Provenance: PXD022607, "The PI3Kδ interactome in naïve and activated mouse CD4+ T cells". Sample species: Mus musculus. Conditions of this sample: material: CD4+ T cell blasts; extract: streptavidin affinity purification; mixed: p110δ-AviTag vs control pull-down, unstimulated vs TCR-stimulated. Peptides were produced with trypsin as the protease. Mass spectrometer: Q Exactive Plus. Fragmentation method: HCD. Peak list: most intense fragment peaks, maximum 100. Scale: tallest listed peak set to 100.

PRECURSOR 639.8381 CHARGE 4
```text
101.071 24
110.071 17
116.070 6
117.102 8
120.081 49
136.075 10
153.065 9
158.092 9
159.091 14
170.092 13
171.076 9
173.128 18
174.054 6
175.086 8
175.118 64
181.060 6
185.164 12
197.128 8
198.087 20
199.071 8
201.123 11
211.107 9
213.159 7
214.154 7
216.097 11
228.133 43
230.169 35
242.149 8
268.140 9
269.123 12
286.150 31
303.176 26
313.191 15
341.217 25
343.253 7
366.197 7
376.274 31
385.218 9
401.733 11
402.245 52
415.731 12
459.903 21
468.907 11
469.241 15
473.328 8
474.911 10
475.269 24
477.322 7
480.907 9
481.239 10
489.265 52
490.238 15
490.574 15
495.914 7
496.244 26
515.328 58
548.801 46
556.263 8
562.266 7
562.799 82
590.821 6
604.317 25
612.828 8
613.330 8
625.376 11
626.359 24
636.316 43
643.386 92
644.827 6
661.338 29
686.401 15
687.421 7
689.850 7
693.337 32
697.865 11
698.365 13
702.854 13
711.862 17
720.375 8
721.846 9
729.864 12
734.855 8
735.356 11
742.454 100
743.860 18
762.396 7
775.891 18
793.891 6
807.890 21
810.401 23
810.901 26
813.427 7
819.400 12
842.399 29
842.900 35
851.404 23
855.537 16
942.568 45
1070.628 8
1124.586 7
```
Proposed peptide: (tmt)-SEREVFFM(ox)NTQSIVQLVQR
ID confidence: confident
Mods: a TMT 6/10/11-plex tag on the N-terminus and oxidation on M8 | Monoisotopic mass: 2555.3369 Da | Explained intensity: 61% | Cleavages seen: 15 of 18 | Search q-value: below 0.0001 | Protein's organism: Mus musculus | Neutral mass: 2555.323 Da
What each peak is:
* 101.071 = Imm-Q
* 120.081 = Imm-F
* 158.092 = y1-NH3
* 173.128 = internal SI-CO
* 175.118 = y1
* 185.164 = internal IV-CO
* 198.087 = internal NT-H2O
* 201.123 = internal SI
* 213.159 = internal IV
* 214.154 = internal QL-CO
* 216.097 = internal NT
* 228.133 = internal VQ
* 230.169 = whole tag
* 242.149 = internal QL
* 286.150 = y2-NH3
* 303.176 = y2
* 341.217 = internal IVQ
* 366.197 = b4 2+
* 385.218 = y3-NH3
* 402.245 = y3
* 415.731 = b5 2+
* 489.265 = b6 2+
* 515.328 = y4
* 562.799 = b7 2+
* 626.359 = y5-NH3
* 636.316 = b8 2+
* 643.386 = y5
* 693.337 = b9 2+
* 734.855 = b10-H2O 2+
* 735.356 = b10-H2O 2+ M+1
* 742.454 = y6
* 743.860 = b10 2+
* 807.890 = b11 2+
* 813.427 = b5-NH3
* 842.399 = b12-H2O 2+
* 842.900 = b12-NH3 2+
* 851.404 = b12 2+
* 855.537 = y7
* 942.568 = y8
* 1070.628 = y9
* 1124.586 = b7